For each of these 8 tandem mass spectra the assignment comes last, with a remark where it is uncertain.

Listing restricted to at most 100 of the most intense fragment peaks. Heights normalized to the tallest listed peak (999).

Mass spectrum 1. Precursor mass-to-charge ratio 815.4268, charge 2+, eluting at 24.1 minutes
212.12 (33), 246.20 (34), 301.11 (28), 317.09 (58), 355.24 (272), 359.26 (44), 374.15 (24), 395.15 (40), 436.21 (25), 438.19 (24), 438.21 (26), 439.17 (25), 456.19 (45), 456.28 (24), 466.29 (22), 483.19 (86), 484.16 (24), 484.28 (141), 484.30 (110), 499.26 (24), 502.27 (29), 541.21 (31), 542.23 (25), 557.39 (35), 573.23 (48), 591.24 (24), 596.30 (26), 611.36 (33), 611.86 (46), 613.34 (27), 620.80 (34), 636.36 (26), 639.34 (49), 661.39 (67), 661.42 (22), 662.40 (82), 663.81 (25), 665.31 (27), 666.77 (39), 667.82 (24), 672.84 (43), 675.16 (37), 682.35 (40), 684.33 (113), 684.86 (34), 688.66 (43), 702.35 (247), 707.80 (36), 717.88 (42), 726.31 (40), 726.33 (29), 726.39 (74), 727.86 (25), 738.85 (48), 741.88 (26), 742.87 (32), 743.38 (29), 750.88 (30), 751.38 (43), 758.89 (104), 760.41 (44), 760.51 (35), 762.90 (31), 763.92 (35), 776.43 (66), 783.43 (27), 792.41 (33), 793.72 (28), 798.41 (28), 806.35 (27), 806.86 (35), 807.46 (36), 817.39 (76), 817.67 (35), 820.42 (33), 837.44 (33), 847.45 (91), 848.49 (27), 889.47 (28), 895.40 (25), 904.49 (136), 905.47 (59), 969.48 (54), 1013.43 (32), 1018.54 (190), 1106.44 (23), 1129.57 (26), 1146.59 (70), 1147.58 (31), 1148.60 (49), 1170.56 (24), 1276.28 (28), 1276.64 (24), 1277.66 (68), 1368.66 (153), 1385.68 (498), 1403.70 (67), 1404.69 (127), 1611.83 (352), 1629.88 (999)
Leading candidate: IIQEQNGADSNTLVK
Confidence in the match: very strong, 99%
Stretches of unproven order: S10-N11, L13-K15
Assigned peaks: 1629.88 is prec | 1385.68 is y13-18 | 355.24 is b3 | 702.35 is y13^2 | 1018.54 is y10 | 484.28 is b4 | 904.49 is y9 | 758.89 is y14^2 | 847.45 is y8 | 726.39 is b6 | 1146.59 is y11 | 1403.70 is y13 | 661.39 is y6 | 776.43 is y7 | 969.48 is b9 | 359.26 is y3 | 1129.57 is y11-17 | 499.26 is internal-IQEQ | 1170.56 is b11

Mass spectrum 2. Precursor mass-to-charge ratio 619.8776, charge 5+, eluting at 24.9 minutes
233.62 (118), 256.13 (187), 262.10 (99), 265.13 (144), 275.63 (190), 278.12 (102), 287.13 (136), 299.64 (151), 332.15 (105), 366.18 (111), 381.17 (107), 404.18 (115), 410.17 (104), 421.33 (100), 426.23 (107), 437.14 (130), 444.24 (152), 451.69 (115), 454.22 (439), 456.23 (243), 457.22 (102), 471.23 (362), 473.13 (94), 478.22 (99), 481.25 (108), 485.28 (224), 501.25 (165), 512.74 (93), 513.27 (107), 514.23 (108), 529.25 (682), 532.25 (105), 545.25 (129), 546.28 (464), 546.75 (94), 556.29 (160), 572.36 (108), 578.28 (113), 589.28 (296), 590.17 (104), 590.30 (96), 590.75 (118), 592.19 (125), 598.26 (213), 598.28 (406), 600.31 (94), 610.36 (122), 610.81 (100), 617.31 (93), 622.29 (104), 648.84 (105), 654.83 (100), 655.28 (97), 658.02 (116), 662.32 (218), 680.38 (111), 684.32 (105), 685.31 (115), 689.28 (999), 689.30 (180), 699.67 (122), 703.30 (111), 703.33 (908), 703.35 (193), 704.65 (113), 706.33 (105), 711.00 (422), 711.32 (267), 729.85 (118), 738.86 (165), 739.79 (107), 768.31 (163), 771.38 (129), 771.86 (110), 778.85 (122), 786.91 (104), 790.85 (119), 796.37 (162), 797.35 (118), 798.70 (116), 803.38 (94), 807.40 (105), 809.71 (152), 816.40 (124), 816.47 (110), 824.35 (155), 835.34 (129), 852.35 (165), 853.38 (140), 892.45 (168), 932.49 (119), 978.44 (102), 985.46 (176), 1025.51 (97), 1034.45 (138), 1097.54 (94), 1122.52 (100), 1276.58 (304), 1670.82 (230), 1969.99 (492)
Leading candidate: RGGGGSGC(cam)YNC(cam)GELGHISKDC(cam)GIGGGGGGGER
Confidence in the match: strong, 90%
Stretches of unproven order: R1-G7, N10-C11, G12-H16, I17-S18, K19-G22, G27-R32
Assigned peaks: 689.28 is b8 | 703.33 is y9 | 529.25 is b7 | 454.22 is b6-18 | 1276.58 is y14 | 589.28 is y7 | 256.13 is b7-18^2 | 985.46 is y21^2 | 738.86 is y16^2 | 852.35 is b9 | 265.13 is b7^2 | 287.13 is y2-17 | 816.40 is y10 | 729.85 is y16-18^2 | 685.31 is y9-18 | 514.23 is y6-18 | 532.25 is y6 | 457.22 is y5-18 | 1122.52 is y23^2

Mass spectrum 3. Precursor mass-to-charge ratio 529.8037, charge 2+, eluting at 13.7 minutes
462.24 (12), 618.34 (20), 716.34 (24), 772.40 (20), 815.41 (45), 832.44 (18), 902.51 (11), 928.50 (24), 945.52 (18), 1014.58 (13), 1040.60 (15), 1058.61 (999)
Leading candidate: IIVDRETGR
Confidence in the match: strong, 90%
Stretches of unproven order: V3-D4, R5-R9
Assigned peaks: 815.41 is y7-17 | 928.50 is y8-17 | 716.34 is y6-17 | 618.34 is y5 | 945.52 is y8 | 832.44 is y7

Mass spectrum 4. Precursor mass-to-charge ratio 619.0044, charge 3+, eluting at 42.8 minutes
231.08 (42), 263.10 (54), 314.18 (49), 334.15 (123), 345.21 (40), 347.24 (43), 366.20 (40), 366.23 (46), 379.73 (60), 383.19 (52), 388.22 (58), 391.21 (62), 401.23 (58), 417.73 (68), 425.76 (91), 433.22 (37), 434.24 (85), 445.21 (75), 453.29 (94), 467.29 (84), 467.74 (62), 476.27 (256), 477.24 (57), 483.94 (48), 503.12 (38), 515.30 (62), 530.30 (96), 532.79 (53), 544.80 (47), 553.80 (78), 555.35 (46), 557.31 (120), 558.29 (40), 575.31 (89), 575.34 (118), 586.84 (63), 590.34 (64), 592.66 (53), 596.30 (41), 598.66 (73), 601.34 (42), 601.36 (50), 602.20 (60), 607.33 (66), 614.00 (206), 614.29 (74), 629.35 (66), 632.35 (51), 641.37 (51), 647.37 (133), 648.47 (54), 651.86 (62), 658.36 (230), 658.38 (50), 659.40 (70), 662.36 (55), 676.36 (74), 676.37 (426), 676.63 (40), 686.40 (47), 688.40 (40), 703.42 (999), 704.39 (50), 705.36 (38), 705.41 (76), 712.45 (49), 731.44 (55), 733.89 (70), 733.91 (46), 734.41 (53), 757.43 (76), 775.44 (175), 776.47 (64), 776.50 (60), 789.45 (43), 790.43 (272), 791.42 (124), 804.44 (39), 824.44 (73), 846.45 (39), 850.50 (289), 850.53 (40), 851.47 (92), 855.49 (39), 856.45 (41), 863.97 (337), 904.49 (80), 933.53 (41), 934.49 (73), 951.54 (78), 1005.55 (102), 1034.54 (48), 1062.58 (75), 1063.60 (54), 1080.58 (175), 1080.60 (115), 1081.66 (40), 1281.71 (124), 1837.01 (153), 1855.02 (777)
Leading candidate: KFDALTVETFGTRIEK
Confidence in the match: very strong, 99%
Stretches of unproven order: F2-D3, A4-L5, G11-R13, E15-K16
Assigned peaks: 703.42 is y6 | 1855.02 is prec | 676.37 is b6 | 863.97 is y15^2 | 850.50 is y7 | 790.43 is b14^2 | 476.27 is y8^2 | 658.36 is b6-18 | 1080.58 is y9 | 775.44 is b7 | 557.31 is b5-18 | 1005.55 is b9 | 575.31 is b5 | 904.49 is b8 | 951.54 is y8 | 757.43 is b7-18 | 445.21 is b4-17 | 1062.58 is y9-18 | 934.49 is y8-17 | 733.89 is b13^2 | 629.35 is y5-17 | 391.21 is b3 | 388.22 is b7^2 | 477.24 is internal-VETF | 632.35 is y11-17^2 | 686.40 is y6-17 | 596.30 is b11-18^2 | 933.53 is y8-18 | 558.29 is b5-17 | 846.45 is b15-17^2

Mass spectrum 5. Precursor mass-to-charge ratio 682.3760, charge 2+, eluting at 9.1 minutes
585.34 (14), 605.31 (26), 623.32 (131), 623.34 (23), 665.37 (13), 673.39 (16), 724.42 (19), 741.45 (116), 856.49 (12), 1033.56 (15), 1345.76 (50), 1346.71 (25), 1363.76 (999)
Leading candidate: HIEKDPALERR
Confidence in the match: weak, 60%
Runners-up: none of these - weak, 40%
Assigned peaks: 623.32 is b5 | 741.45 is y6 | 605.31 is b5-18 | 724.42 is y6-17

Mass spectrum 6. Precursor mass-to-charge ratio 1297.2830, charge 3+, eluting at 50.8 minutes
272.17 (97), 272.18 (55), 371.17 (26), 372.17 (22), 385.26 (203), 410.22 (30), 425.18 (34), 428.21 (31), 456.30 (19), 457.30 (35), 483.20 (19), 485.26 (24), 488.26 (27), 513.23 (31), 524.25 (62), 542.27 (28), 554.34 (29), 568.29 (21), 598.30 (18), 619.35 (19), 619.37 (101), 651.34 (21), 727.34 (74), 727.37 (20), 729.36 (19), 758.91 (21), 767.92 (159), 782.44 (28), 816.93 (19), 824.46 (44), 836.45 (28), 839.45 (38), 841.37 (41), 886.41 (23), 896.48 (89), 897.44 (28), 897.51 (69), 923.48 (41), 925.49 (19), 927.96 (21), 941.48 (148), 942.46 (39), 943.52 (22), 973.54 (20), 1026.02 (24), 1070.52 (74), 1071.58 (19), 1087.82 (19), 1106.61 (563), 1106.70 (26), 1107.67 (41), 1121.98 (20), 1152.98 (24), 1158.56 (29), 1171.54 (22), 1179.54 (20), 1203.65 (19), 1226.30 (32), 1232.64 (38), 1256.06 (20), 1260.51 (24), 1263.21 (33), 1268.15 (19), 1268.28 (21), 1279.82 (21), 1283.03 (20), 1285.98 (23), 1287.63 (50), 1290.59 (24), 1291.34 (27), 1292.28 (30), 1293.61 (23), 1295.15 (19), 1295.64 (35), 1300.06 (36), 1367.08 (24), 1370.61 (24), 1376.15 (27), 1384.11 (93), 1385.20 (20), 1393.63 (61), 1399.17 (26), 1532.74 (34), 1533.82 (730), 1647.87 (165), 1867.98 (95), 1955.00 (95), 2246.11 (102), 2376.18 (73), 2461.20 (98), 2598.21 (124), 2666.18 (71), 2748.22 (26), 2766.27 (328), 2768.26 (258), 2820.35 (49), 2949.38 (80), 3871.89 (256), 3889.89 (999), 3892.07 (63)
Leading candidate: NLQQNETIESGSQSQGSFSGYNPGSSVPLGGYYALPR
Confidence in the match: strong, 90%
Stretches of unproven order: N1-N5, T7-I8, S10-S12, S14-Q15, G16-F18, G20-Y21, P23-S25, S26-V27, P28-L29, P36-R37
Assigned peaks: 3889.89 is prec | 1533.82 is y15 | 1106.61 is y10 | 2766.27 is b27-18 | 385.26 is y3 | 1647.87 is y16 | 941.48 is b8 | 2598.21 is b25 | 2246.11 is y22 | 2461.20 is y24 | 272.17 is y2 | 1867.98 is y18 | 1955.00 is y19 | 896.48 is y8 | 2949.38 is y29 | 1070.52 is b9 | 727.34 is b6 | 2820.35 is y28 | 923.48 is b8-18 | 839.45 is y7 | 1295.64 is y25^2+i | 897.44 is y17-17^2 | 782.44 is y6 | 488.26 is internal-PLGGY | 371.17 is internal-QQN | 758.91 is y15-17^2 | 619.35 is y5 | 925.49 is y18-18^2 | 1295.15 is y25^2 | 456.30 is y4 | 598.30 is b5

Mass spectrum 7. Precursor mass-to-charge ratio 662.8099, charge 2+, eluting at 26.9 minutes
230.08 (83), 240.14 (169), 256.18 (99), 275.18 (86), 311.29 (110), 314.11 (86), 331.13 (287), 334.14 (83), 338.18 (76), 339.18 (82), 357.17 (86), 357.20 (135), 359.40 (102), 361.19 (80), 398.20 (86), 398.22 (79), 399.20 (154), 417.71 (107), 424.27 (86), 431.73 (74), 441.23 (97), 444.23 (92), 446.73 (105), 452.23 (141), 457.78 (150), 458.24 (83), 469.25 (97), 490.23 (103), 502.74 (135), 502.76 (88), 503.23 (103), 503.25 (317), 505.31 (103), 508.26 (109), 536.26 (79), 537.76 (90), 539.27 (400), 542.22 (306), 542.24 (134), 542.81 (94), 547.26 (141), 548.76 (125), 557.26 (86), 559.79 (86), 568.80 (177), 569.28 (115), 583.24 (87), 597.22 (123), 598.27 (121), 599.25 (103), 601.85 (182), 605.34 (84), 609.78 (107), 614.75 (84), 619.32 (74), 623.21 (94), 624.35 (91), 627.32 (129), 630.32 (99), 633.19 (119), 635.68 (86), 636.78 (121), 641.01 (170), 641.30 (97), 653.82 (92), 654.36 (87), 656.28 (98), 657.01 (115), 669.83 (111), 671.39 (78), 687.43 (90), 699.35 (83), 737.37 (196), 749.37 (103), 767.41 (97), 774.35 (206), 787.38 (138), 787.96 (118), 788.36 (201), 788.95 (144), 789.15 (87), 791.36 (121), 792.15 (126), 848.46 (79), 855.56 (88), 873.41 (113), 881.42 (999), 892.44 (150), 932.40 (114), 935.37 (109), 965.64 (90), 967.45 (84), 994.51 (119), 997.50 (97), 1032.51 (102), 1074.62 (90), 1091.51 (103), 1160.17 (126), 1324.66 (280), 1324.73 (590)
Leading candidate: TNDIDNISNYR
Confidence in the match: strong, 90%
Stretches of unproven order: T1-D3, D5-I7, Y10-R11
Assigned peaks: 881.42 is y7 | 539.27 is y4 | 542.22 is b5-17 | 331.13 is b3 | 452.23 is y3 | 994.51 is y8 | 873.41 is b8 | 749.37 is y6-17 | 1091.51 is y9-18 | 653.82 is prec-18^2 | 314.11 is b3-17 | 338.18 is y2

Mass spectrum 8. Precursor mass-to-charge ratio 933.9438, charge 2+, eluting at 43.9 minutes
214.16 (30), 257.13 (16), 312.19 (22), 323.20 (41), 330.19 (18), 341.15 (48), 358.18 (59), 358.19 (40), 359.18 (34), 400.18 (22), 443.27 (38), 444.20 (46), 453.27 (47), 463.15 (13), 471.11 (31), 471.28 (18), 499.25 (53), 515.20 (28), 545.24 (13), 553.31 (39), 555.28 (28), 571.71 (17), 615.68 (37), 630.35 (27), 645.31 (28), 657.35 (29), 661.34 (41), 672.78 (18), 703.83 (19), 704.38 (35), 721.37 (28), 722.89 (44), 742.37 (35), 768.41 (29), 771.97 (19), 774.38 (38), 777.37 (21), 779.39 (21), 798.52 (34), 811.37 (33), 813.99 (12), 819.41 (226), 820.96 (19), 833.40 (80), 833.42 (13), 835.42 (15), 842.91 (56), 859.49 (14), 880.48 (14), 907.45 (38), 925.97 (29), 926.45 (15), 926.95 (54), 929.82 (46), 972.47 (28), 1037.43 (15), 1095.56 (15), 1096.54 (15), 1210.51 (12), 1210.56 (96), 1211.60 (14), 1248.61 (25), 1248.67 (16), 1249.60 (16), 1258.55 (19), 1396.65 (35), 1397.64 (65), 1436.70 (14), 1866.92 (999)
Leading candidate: TQQIWDYVGDSYVHR
Confidence in the match: strong, 90%
Stretches of unproven order: T1-Q2, D6-V8, G9-D10, S11-R15
Assigned peaks: 819.41 is y13^2 | 1210.56 is y10 | 833.40 is y7 | 358.18 is b3 | 341.15 is b3-17 | 661.34 is y5 | 1396.65 is y11 | 657.35 is b5

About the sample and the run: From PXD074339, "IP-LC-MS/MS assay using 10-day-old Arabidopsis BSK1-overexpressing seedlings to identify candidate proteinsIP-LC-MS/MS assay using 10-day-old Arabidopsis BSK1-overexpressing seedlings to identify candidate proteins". The sample was obtained from Arabidopsis thaliana. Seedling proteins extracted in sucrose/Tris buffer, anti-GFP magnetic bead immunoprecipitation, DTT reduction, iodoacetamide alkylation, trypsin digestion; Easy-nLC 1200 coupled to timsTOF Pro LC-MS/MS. Conditions of this sample: material: seedlings; time: 10 days; extract: anti-GFP immunoprecipitation. Enzyme used for proteolysis: trypsin. Acquired on timsTOF Pro with CID.